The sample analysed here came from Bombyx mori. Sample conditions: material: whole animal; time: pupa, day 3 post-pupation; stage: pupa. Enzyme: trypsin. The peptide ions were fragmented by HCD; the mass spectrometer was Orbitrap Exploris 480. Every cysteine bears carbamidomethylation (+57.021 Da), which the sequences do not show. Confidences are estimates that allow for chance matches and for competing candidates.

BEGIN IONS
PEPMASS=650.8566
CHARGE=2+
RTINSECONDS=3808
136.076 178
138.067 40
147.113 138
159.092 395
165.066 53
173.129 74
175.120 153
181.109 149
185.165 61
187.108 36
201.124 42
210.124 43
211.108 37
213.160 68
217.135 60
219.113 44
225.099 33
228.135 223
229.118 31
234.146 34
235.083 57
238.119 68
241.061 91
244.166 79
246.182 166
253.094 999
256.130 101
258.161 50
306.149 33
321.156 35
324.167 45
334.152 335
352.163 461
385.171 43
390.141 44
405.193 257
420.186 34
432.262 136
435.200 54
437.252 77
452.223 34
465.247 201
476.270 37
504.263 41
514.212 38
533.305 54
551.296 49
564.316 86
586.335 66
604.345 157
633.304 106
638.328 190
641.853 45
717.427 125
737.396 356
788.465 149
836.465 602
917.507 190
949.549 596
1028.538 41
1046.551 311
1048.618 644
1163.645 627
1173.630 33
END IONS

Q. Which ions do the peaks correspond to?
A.
  175.120 y1
  452.223 y3
  551.296 y4
  638.328 y5
  737.396 y6
  836.465 y7
  949.549 y8
  1048.618 y9
  1163.645 y10
  253.094 b2
  352.163 b3
  465.247 b4
  564.316 b5
  321.156 y2-NH3
  435.200 y3-NH3
  235.083 b2-H2O
  334.152 b3-H2O
  225.099 a2
  324.167 a3
  437.252 a4
  641.853 precursor-H2O 2+
  185.165 int. VI-CO
  187.108 int. VS
  213.160 int. VI
  136.076 Y immonium

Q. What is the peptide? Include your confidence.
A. HDVIVVSVNYR, secure

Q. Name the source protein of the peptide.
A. Carboxylic ester hydrolase (A0A8R2AJI1), residues 142 to 152; the same sequence is also encoded elsewhere (other genes: 5).

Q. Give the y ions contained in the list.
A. y1, y3, y4, y5, y6, y7, y8, y9 and y10.